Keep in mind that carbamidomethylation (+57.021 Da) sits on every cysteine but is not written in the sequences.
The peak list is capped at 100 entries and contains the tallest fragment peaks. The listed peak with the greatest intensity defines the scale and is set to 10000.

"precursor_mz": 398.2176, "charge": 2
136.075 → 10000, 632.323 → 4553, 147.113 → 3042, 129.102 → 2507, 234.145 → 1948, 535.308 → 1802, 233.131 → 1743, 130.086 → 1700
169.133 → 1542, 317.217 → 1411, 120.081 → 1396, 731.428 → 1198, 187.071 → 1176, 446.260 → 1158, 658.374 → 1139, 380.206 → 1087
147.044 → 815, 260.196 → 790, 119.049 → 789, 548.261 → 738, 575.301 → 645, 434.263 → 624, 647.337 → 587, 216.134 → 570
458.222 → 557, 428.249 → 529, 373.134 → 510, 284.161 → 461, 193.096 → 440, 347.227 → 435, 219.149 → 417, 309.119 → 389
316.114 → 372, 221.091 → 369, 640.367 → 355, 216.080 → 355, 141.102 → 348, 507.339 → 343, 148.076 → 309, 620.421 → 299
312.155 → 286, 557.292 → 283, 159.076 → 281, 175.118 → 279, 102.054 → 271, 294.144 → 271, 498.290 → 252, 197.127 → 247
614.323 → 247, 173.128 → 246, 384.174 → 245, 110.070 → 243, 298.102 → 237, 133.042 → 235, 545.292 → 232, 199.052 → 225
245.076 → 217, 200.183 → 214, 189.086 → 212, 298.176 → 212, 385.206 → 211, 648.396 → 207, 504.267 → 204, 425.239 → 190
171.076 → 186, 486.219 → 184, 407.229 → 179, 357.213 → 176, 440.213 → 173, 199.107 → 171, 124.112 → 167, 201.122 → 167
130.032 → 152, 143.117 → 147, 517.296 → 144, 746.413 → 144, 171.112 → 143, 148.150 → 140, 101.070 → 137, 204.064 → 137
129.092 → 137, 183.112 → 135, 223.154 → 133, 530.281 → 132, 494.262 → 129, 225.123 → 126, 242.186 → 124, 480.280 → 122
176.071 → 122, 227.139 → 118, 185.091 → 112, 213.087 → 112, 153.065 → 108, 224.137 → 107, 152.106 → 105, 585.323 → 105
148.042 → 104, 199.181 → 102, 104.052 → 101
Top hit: M(ox)ITSLSK
Certainty: probable
Could also be: M(ox)ISTSIK [outside chance]
Elemental formula: C33H62N8O12S
Theoretical neutral mass: 794.4208 Da
Mass error: -0.2 ppm
Share of listed intensity explained: 26%
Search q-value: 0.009
Observed mass: 794.421 Da
Marked peaks under the best match:
y1: 147.113
y1-H2O: 129.102
y2: 234.145
y5: 535.308
a2: 233.131
y1-NH3: 130.086
y4: 434.263
y2-H2O: 216.134
y3: 347.227
b5-CH4SO: 498.290
b2-CH4SO: 197.127
b3-CH4SO: 298.176
b4-CH4SO: 385.206
y6: 648.396
y5-H2O: 517.296
b6-CH4SO: 585.323
imm M: 104.052
Looks chimeric with: YGEEGLK [z=2] - b2 221.091, y2 260.196, y3 317.217, y4 446.260, y5 575.301, y6 632.323

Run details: The enzyme used for digestion was trypsin. Instrument for these spectra: Orbitrap Fusion Lumos.